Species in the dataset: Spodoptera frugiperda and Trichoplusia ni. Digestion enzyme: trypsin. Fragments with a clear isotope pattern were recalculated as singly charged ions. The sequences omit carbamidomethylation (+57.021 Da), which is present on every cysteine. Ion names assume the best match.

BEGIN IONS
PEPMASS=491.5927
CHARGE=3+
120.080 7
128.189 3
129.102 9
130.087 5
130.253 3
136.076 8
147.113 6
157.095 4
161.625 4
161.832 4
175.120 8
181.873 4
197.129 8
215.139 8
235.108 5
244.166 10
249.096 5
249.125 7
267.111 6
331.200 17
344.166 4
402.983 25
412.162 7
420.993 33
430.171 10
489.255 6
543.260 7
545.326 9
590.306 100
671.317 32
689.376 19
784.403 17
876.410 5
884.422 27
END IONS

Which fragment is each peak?
136.076 immonium Y
175.120 y1
249.096 b2-H2O
267.111 b2
412.162 b3-H2O
430.171 b3
489.255 y3
543.260 b4
590.306 y4
671.317 b5
689.376 y5
784.403 b6

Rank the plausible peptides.
EHYLQLVTQWR (confidence 99%)

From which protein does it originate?
E3 ubiquitin-protein ligase (LOC113501562, A0A7E5WD20, Trichoplusia ni), residues 740 to 750.

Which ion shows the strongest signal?
That peak, m/z 590.306, is y4: the last 4 residues (TQWR), charge 1+.